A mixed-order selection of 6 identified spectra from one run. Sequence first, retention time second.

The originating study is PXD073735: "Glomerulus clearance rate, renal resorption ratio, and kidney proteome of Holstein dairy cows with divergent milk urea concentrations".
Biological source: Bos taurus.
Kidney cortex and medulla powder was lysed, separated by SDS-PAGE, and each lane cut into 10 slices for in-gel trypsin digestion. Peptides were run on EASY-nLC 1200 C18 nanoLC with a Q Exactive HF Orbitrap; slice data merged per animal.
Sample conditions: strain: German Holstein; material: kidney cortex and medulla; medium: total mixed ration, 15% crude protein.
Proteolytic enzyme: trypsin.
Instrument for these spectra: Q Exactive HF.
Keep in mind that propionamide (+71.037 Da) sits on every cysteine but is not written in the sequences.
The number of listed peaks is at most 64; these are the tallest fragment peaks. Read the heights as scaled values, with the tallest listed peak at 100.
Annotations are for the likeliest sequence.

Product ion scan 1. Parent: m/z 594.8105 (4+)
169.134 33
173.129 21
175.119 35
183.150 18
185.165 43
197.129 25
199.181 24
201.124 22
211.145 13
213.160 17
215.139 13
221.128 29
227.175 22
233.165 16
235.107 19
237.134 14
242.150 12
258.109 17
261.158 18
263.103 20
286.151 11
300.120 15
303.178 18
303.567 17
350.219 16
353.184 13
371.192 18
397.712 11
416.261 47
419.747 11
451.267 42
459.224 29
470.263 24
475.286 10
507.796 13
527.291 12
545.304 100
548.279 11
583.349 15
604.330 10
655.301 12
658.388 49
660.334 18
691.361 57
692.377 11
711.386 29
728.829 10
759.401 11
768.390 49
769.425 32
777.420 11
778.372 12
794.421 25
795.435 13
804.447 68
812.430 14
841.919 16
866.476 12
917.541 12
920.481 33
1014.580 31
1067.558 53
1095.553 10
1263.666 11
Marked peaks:
| m/z | ion |
|---|---|
| 175.119 | y1 |
| 237.134 | b2 |
| 286.151 | y2-NH3 |
| 300.120 | int. DSP |
| 303.178 | y2 |
| 350.219 | b3 |
| 353.184 | int. ELQ-H2O |
| 371.192 | int. ELQ |
| 397.712 | b7-H2O^2 |
| 416.261 | y3 |
| 451.267 | b4 |
| 459.224 | int. PVFD |
| 527.291 | y4-H2O |
| 545.304 | y4 |
| 548.279 | b10-H2O^2 |
| 658.388 | y5 |
| 711.386 | b6 |
| 794.421 | b7-H2O |
| 812.430 | b7 |
| 920.481 | y7 |
| 1067.558 | y8 |
| 1095.553 | b10-H2O |
| 1263.666 | y10 |
Best hit: VHLTPYTVDSPVFDFLELQR (prob. 99%)
Recorded at 80.2 min

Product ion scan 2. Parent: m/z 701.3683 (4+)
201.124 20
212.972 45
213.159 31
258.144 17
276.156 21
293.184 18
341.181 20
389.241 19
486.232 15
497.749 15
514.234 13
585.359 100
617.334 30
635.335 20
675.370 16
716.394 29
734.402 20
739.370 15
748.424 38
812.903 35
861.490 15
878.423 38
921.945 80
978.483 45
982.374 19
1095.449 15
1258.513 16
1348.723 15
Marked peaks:
| m/z | ion |
|---|---|
| 201.124 | int. IS |
| 213.159 | b2 |
| 258.144 | y2-H2O |
| 276.156 | y2 |
| 293.184 | y5^2 |
| 389.241 | y3 |
| 585.359 | y5 |
| 617.334 | y10^2 |
| 716.394 | b7-H2O |
| 734.402 | b7 |
| 739.370 | y12^2 |
| 748.424 | y6 |
| 812.903 | y13^2 |
| 878.423 | y14^2 |
| 921.945 | y15^2 |
| 978.483 | y16^2 |
| 1348.723 | y11 |
Best hit: VISAVTYIISMFEDDKELYPVIEK (prob. 99%)
Recorded at 84.1 min

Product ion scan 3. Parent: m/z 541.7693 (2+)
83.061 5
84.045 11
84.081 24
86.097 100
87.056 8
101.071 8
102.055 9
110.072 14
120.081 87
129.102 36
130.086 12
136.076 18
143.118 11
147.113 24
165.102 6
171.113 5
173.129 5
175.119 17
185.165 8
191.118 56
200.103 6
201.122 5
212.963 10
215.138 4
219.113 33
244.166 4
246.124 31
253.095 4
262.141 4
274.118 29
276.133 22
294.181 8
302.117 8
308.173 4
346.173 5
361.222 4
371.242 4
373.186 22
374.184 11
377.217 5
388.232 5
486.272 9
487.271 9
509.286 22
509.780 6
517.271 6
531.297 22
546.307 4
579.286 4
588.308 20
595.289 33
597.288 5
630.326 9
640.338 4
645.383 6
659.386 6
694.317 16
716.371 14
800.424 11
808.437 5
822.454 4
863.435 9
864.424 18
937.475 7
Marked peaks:
| m/z | ion |
|---|---|
| 86.097 | imm. L/I |
| 120.081 | imm. F |
| 175.119 | y1 |
| 191.118 | a2 |
| 219.113 | b2 |
| 276.133 | b3 |
| 361.222 | y3 |
| 579.286 | y5 |
| 694.317 | y6 |
| 800.424 | y8-CH4SO |
| 864.424 | y8 |
Best hit: AFGLDAM(ox)VSR (prob. 99%)
Recorded at 43.2 min

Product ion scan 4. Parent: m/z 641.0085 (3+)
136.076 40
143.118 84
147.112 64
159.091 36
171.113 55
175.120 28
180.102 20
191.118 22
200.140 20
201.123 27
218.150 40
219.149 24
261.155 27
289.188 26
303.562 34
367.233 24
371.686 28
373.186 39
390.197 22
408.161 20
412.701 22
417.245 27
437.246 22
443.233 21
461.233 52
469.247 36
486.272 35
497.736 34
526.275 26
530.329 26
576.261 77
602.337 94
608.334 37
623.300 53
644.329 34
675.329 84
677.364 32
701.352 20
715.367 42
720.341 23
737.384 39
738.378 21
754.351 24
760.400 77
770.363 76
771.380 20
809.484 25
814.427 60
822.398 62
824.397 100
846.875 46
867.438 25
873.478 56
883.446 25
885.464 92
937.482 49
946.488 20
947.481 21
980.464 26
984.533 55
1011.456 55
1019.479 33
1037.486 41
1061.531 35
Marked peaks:
| m/z | ion |
|---|---|
| 143.118 | a2 |
| 147.112 | y1 |
| 171.113 | b2 |
| 200.140 | y2-H2O |
| 201.123 | y2-NH3 |
| 218.150 | y2 |
| 289.188 | y3 |
| 408.161 | int. IM(ox)M(ox) |
| 412.701 | y7^2 |
| 417.245 | y4 |
| 437.246 | y8-CH4SO^2 |
| 443.233 | b9^2 |
| 469.247 | y8^2 |
| 530.329 | y5 |
| 677.364 | y6 |
| 760.400 | y7-CH4SO |
| 814.427 | b8 |
| 824.397 | y7 |
| 867.438 | y16-NH3^2 |
| 885.464 | b9 |
| 937.482 | y8 |
| 984.533 | b10 |
Best hit: AVLKEGTDAVIM(ox)M(ox)LQAAK (prob. 99%)
Likely interfering peptide: M(ox)PHQLFIGGTFVDAEGGK (3+), giving y3 261.155, y4 390.197, y5 461.233, y6 576.261, y7 675.329, b6 770.363, y8 822.398, b7 883.446, y10 980.464, y11 1037.486
Recorded at 55.1 min

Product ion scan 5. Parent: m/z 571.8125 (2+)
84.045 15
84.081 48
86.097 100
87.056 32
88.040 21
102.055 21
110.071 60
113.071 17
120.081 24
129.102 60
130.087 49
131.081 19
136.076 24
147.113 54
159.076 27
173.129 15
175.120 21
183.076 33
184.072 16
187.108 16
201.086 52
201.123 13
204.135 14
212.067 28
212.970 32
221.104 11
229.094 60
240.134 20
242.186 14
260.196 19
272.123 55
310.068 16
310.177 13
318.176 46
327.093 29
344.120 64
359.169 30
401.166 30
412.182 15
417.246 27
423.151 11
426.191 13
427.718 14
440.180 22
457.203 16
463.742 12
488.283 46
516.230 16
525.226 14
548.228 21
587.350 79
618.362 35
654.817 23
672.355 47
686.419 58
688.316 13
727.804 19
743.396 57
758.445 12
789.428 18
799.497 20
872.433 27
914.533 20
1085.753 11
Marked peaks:
| m/z | ion |
|---|---|
| 84.081 | imm. K-NH3 |
| 86.097 | imm. L/I |
| 87.056 | a1 |
| 88.040 | imm. D |
| 129.102 | y1-H2O |
| 130.087 | y1-NH3 |
| 147.113 | y1 |
| 187.108 | y2-NH3 |
| 204.135 | y2 |
| 212.067 | b2-NH3 |
| 229.094 | b2 |
| 318.176 | y3 |
| 327.093 | b3-NH3 |
| 344.120 | b3 |
| 417.246 | y4 |
| 440.180 | b4-NH3 |
| 457.203 | b4 |
| 488.283 | y5 |
| 587.350 | y6 |
| 686.419 | y7 |
| 799.497 | y8 |
| 914.533 | y9 |
Best hit: NNDLVVAVNGK (prob. 99%)
Recorded at 35.8 min

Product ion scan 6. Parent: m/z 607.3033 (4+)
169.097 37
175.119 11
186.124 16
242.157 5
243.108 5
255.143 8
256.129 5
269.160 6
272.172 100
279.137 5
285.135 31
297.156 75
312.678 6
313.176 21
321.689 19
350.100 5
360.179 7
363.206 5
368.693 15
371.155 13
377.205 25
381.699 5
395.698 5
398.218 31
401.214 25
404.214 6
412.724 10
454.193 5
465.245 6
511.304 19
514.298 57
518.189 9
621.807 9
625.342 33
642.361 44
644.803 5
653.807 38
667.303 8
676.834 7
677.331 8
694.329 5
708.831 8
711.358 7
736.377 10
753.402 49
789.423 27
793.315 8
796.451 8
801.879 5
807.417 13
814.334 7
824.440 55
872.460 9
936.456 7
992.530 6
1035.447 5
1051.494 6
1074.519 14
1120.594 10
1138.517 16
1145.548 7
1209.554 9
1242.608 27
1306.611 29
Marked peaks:
| m/z | ion |
|---|---|
| 169.097 | int. AP |
| 175.119 | y1 |
| 243.108 | int. NQ |
| 255.143 | y2-NH3 |
| 256.129 | int. PAS |
| 272.172 | y2 |
| 285.135 | b2 |
| 297.156 | int. QAP |
| 312.678 | y5-H2O^2 |
| 313.176 | b5^2 |
| 350.100 | int. SDM(ox) |
| 368.693 | b6-NH3^2 |
| 371.155 | int. PASD |
| 377.205 | b6^2 |
| 398.218 | b3 |
| 401.214 | y3 |
| 404.214 | b7-NH3^2 |
| 412.724 | b7^2 |
| 465.245 | int. PAQPA |
| 511.304 | b4 |
| 514.298 | y4 |
| 518.189 | int. PASDM(ox) |
| 621.807 | y11-CH4SO^2 |
| 625.342 | b5 |
| 642.361 | y5 |
| 644.803 | y11-H2O^2 |
| 653.807 | y11^2 |
| 708.831 | y12-H2O^2 |
| 736.377 | b6-NH3 |
| 753.402 | b6 |
| 789.423 | y6 |
| 796.451 | a7 |
| 801.879 | y14^2 |
| 807.417 | b7-NH3 |
| 824.440 | b7 |
| 872.460 | y7-CH4SO |
| 936.456 | y7 |
| 992.530 | b9 |
| 1051.494 | y8 |
| 1074.519 | y9-CH4SO |
| 1120.594 | b10 |
| 1138.517 | y9 |
| 1209.554 | y10 |
| 1242.608 | y11-CH4SO |
| 1306.611 | y11 |
Best hit: FHILNQAPAQPASDM(ox)FQLEPR (prob. 99%)
Recorded at 55.2 min